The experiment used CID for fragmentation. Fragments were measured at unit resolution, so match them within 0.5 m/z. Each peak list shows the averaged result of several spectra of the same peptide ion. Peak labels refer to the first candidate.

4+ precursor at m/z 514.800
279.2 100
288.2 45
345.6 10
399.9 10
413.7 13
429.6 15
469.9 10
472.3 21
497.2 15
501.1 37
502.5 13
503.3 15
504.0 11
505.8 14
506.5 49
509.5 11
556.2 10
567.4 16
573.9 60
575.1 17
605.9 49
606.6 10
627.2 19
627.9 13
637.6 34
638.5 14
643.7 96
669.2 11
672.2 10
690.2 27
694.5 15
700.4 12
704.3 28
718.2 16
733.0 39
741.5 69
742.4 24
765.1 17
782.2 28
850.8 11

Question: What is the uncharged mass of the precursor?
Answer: Applying (m/z − 1.00728) × 4 yields 2055.171 Da.

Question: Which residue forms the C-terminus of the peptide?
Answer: K = lysine.

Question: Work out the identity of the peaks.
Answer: y5²⁺ = 288.2 | y6²⁺ = 345.6 | y13³⁺ = 501.1 | b5 = 556.2 | y10²⁺ = 573.9 | y16³⁺ = 605.9 | b11²⁺ = 627.2 | y11²⁺ or b17³⁺ = 637.6 | b6 = 669.2 | y6-H2O = 672.2 | y6 = 690.2 | y12²⁺ = 694.5 | b13²⁺ = 741.5 | b7 = 782.2 | y15²⁺ = 850.8

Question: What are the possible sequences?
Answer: KLNAEIIKPVFLDEKNGK (99%)

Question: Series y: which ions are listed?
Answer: y5, y6, y10, y12, y13, y15 and y16.

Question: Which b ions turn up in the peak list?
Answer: b5, b6, b7, b11 and b13.

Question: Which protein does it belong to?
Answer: DNA-binding and peroxide stress resistance protein YaaA (yaaA, P0A8I3), residues 183 to 200.